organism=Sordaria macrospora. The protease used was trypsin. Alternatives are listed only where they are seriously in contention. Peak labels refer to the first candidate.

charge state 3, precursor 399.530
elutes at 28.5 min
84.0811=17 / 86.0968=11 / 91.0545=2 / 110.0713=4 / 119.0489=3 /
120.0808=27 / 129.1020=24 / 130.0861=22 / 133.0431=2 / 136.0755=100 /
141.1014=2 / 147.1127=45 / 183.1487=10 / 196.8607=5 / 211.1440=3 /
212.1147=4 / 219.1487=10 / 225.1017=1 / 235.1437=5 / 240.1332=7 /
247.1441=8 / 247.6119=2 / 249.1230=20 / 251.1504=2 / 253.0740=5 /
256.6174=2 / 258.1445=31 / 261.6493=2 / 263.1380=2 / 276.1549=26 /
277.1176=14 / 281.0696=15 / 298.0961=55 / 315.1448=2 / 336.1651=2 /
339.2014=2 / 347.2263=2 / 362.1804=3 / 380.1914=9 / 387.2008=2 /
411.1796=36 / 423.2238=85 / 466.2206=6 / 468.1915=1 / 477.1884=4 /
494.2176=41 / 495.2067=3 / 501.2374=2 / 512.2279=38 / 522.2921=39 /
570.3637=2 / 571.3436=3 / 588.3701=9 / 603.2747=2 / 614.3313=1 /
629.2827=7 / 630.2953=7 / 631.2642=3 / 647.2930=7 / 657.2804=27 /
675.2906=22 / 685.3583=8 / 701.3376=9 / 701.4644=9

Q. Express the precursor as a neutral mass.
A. By the relation M = (m/z − 1.00728) × 3, M is 1195.568 Da.

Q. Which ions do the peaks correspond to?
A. 84.0811 is imm(K-NH3); 86.0968 is imm(L/I); 110.0713 is imm(H); 120.0808 is imm(F); 129.1020 is y(1)-H2O; 130.0861 is y(1)-NH3; 133.0431 is a(1); 136.0755 is imm(Y); 147.1127 is y(1); 212.1147 is y(3)++; 219.1487 is internal-VF-CO; 235.1437 is internal-YV-CO; 247.1441 is internal-VF; 247.6119 is b(4)-H2O++; 249.1230 is internal-FE-CO; 251.1504 is internal-HL; 256.6174 is b(4)++; 258.1445 is y(2)-H2O; 261.6493 is y(4)++; 263.1380 is internal-YV; 276.1549 is y(2); 277.1176 is internal-FE; 298.0961 is b(2); 411.1796 is b(3); 423.2238 is y(3); 494.2176 is b(4)-H2O; 512.2279 is b(4); 522.2921 is y(4); 647.2930 is a(5); 657.2804 is b(5)-H2O; 675.2906 is b(5); 685.3583 is y(5)

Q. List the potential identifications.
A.
1. C(+57.02)HLTYVFEK, secure

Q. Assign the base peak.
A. At m/z 136.0755: imm(Y), corresponding to the immonium ion of tyrosine.

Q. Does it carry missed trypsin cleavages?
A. None present.

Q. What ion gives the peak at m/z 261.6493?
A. The ion observed at m/z 261.6493 is y(4)++. It represents the last 4 residues (VFEK), charge 2+.

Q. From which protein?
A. Ubiquitin-like domain-containing protein (SMACR_06073, A0A8S8ZHF3), residues 144 to 152.